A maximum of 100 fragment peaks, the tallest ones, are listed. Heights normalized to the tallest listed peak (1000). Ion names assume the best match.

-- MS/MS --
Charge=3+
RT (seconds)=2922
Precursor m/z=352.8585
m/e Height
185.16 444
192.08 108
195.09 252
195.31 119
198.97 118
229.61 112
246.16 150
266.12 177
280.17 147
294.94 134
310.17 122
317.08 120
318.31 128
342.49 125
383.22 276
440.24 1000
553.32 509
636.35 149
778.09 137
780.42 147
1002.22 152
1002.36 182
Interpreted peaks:
mz,ion
185.16,a2
195.09,GH internal
246.16,y2
266.12,GHA internal
383.22,y3
440.24,y4
553.32,y5
Likeliest peptide: IVGSM[Oxidation]IGHAR (90%)
PTMs: oxidation on M5
Chemical formula: C44H77N15O13S
Calculated mass: 1055.5546 Da
Precursor error: -0.9 ppm
Intensity explained: 58%
Backbone bonds with an ion: 4 of 9
Protein's organism: Chlorobaculum tepidum
Order not fixed by the main ion series: I1-M5, A9-R10

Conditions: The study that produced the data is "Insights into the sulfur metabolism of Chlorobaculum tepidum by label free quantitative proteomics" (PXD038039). Biological source: Chlorobaculum tepidum TLS. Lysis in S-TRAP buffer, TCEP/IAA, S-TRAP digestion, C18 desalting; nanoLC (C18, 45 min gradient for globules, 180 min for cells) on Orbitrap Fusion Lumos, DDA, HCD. Conditions of this sample: material: whole cell lysate; time: 20 hours post incubation. Digest: trypsin. The technique used to fragment the peptides was HCD.